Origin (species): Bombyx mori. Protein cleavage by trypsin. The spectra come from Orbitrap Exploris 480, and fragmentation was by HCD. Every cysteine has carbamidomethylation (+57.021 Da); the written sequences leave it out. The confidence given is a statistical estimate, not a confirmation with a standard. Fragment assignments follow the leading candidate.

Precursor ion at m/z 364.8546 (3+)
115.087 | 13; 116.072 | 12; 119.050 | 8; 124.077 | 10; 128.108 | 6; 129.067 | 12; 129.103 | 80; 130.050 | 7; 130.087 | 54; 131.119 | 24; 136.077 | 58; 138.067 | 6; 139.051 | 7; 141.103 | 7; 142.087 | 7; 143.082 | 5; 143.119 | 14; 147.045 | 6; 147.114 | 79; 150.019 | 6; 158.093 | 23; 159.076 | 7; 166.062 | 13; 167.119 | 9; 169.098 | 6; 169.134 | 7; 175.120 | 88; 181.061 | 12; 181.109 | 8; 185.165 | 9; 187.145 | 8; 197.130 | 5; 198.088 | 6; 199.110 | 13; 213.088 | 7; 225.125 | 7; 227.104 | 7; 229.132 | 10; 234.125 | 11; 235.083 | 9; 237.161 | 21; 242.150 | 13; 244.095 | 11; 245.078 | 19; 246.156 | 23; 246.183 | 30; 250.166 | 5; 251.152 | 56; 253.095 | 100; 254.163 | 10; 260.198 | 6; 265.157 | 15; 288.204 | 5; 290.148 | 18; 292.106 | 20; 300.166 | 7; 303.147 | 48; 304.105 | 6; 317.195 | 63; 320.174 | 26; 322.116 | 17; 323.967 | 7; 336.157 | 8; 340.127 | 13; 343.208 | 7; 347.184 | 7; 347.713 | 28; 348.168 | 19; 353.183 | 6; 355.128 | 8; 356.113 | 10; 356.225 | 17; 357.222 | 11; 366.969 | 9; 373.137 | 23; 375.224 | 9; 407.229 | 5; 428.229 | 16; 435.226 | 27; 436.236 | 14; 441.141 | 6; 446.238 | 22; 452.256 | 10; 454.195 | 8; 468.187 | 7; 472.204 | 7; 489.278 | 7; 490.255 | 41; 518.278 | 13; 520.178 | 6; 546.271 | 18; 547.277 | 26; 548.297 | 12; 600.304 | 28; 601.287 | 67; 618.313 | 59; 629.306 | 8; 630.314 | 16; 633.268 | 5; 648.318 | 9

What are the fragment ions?
mz,ion
136.08,immonium Y
158.09,y1-NH3
175.12,y1
229.13,y2-NH3
246.16,y2
300.17,y3-NH3
303.15,b2-NH3
317.20,y3
320.17,b2
428.23,y4-H2O
446.24,y4
518.28,a4
546.27,b4
629.31,b5-H2O

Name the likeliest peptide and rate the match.
YRPETEAAR
Est. probability: 0.99
Other possibilities: none in contention

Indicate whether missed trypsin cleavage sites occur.
Missed sites: 0.

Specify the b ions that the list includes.
b2 and b4.

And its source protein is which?
60S ribosomal protein L7a (RpL7A, Q5UAT3), residues 104 to 112.